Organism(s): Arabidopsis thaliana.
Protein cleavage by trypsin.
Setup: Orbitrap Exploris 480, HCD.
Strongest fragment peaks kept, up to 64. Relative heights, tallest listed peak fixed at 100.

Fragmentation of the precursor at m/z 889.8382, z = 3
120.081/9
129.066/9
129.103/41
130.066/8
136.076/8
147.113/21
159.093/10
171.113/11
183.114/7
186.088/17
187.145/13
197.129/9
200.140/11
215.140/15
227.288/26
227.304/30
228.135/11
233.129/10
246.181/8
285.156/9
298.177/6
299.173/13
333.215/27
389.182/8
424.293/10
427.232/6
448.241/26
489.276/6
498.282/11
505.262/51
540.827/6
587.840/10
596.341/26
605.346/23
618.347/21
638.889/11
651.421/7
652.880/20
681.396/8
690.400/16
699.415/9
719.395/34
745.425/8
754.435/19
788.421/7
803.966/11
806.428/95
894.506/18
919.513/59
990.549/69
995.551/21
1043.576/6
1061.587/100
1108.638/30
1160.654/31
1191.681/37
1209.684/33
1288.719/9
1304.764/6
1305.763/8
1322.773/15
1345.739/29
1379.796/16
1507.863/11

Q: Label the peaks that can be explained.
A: 147.113 -> y1+ +K, 246.181 -> y2+ +V, 333.215 -> y3+ +S, 448.241 -> y4+ +N(+0.98), 505.262 -> y5+ +G, 618.347 -> y6+ +I, 719.395 -> y7+ +T, 806.428 -> y8+ +S, 919.513 -> y9+ +I, 990.549 -> y10+ +A, 1061.587 -> y11+ +A, 1160.654 -> y12+ +V, 1288.719 -> y13+ +Q, 1345.739 -> y14+ +G, 424.293 -> b4+, 651.421 -> b6+ +NL, 894.506 -> b9+ +GGE, 995.551 -> b10+ +T, 498.282 -> b10++, 1108.638 -> b11+ +L, 1209.684 -> b12+ +T, 605.346 -> b12++, 1322.773 -> b13+ +I, 1379.796 -> b14+ +G, 690.400 -> b14++, 1507.863 -> b15+ +Q, 754.435 -> b15++, 803.966 -> b16++ +V, 129.103 -> y1-H2O+, 788.421 -> y8-H2O+, 1043.576 -> y11-H2O+, 489.276 -> b10-H2O++, 1191.681 -> b12-H2O+, 596.341 -> b12-H2O++, 1304.764 -> b13-H2O+, 652.880 -> b13-H2O++, 681.396 -> b14-H2O++, 745.425 -> b15-H2O++, 171.113 -> internal LG, 186.088 -> internal GQ, 187.145 -> internal TL-CO, 197.129 -> internal PV, 200.140 -> internal NL-CO, 215.140 -> internal TL, 228.135 -> internal NL, 285.156 -> internal NLG, 299.173 -> internal IGQ, 1305.763 -> b13-H2O+ iso1

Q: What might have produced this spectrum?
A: KPVVNLGGETLTIGQVAAISTIGN(+0.98)SVK - 99%